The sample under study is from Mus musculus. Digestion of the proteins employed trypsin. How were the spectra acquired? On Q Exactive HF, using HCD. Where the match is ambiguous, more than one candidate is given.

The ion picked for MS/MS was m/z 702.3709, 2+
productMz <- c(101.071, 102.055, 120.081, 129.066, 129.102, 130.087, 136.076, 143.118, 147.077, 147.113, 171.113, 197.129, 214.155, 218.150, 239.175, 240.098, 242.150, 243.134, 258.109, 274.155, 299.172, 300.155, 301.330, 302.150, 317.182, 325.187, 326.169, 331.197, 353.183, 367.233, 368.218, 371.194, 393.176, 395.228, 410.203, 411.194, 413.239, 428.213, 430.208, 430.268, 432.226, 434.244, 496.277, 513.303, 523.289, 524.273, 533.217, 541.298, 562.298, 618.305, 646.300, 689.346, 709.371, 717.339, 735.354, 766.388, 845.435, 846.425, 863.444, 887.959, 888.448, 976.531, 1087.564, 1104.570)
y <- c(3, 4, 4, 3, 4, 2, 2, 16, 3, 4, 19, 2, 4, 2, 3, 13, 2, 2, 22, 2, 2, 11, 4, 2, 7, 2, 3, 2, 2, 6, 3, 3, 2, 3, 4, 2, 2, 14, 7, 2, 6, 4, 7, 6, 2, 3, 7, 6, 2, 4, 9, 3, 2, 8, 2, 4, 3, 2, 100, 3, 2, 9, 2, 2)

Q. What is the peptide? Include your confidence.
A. GLEQIPGFQCLAK
Certainty: 0.99

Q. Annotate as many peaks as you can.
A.
| m/z | ion |
|---|---|
| 863.444 | y8 |
| 258.109 | internal EQ |
| 171.113 | b2 |
| 143.118 | a2 |
| 428.213 | b4 |
| 240.098 | internal EQ-H2O |
| 300.155 | b3 |
| 976.531 | y9 |
| 646.300 | internal PGFQCL |
| 430.208 | internal PGFQ |
| 533.217 | internal PGFQC |
| 541.298 | b5 |
| 432.226 | y8²⁺ |
| 513.303 | a5 |
| 147.113 | y1 |
| 434.244 | y4 |
| 214.155 | internal QI-CO |
| 766.388 | y7 |
| 410.203 | b4-H2O |
| 102.055 | E immonium |
| 129.102 | y1-H2O |
| 120.081 | F immonium |
| 371.194 | internal LEQ |
| 101.071 | Q immonium |
| 524.273 | b5-NH3 |
| 562.298 | y5 |
| 353.183 | internal LEQ-H2O |
| 1087.564 | y10-NH3 |
| 130.087 | y1-NH3 |
| 243.134 | internal LE |
| 302.150 | internal PGF |
| 242.150 | internal QI |
| 846.425 | y8-NH3 |
| 709.371 | y6 |
| 218.150 | y2 |
| 523.289 | b5-H2O |

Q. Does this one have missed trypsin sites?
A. Missed sites: 0.

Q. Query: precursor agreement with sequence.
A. The m/z calculates to 702.3712, so the error is -0.4 ppm.

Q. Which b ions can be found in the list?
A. b2, b3, b4 and b5.

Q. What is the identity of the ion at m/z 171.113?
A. For m/z 171.113, the assignment is b2: the first 2 residues (GL), charge 1+.